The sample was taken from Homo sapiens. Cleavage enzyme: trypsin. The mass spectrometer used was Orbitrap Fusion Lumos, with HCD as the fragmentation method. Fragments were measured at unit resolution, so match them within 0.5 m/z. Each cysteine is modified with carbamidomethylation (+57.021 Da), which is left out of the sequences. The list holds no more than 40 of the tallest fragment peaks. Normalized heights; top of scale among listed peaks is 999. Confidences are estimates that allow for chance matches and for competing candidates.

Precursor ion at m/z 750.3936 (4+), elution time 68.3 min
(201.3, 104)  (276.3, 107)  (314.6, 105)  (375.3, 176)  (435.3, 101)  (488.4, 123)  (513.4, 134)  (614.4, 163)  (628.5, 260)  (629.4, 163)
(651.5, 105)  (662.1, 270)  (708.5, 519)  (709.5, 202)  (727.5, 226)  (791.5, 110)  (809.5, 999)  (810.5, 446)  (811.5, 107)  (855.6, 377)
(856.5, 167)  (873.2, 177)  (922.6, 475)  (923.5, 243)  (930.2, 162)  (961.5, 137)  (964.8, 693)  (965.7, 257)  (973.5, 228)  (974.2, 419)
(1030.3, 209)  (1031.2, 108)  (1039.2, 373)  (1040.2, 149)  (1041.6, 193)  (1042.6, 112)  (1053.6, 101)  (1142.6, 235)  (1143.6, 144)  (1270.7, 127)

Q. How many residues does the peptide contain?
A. 26 residues long.

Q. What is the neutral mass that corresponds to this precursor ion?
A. 2997.545 Da [(m/z − 1.00728) × 4].

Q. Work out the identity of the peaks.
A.
276.3  y2 +EK
375.3  y3 +V
488.4  y4 +I
651.5  y5 +Y
708.5  y6 +G
809.5  y7 +T
922.6  y8 +I
1053.6  y9 +M
513.4  b4
614.4  b5 +T
727.5  b6 +L
855.6  b7 +Q
1041.6  b8 +W
1142.6  b9 +T
1270.7  b10 +K
873.2  b14++
930.2  b16++ +GG
973.5  b17++ +S
1039.2  b18++ +M
791.5  y7-H2O
964.8  b17-H2O++
1030.3  b18-H2O++
810.5  y7 13C
856.5  b7 13C
923.5  y8 13C
1042.6  b8 13C
1143.6  b9 13C

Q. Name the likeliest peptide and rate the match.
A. RNEITLQWTKPVYDGGSMITGYIVEK
Confidence in the match: 0.90
Not ruled out: none in contention

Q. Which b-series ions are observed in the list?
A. b4, b5, b6, b7, b8, b9, b10, b14, b16, b17 and b18.